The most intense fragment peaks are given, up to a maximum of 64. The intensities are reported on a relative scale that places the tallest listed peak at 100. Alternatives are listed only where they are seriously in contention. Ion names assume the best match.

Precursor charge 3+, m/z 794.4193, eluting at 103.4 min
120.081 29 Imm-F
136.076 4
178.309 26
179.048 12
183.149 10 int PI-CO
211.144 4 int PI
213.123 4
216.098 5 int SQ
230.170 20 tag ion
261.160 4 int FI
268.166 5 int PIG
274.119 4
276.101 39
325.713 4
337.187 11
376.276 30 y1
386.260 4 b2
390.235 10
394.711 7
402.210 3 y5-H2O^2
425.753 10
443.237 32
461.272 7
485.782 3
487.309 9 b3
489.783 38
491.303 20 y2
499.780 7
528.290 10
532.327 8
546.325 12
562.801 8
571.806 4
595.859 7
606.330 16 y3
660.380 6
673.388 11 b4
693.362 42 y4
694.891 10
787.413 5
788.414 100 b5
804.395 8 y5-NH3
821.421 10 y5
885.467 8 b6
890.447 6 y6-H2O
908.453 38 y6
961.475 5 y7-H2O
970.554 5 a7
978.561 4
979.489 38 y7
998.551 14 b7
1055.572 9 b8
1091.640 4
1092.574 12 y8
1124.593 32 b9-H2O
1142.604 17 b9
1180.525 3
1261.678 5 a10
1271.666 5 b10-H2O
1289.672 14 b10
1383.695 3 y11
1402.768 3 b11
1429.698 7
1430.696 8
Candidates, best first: {"[+229.1629]-GVTWDPIGSFIASQSDDK[+229.1629]": "99%"}
Modifications: a TMT 6/10/11-plex tag on the N-terminus and a TMT 6/10/11-plex tag on K18 | Calculated mass: 2380.2316 Da | Error: +1.9 ppm | Intensity explained: 64% | Backbone bonds with an ion: 16 of 17 | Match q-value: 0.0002 | Stretches of unproven order: G1-V2

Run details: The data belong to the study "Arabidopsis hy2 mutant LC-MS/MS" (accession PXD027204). The sample was obtained from Arabidopsis thaliana. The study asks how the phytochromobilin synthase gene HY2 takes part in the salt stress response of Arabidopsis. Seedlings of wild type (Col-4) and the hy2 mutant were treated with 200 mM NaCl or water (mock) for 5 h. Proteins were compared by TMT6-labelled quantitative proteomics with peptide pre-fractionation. Conditions of this sample: strain: Col-4; material: seedlings; genotype: wild type; medium: half-strength Murashige and Skoog, 1% sucrose, agar; fraction: 5. Protease used: trypsin. Instrument used: Orbitrap Fusion Lumos. Fragmentation used: HCD.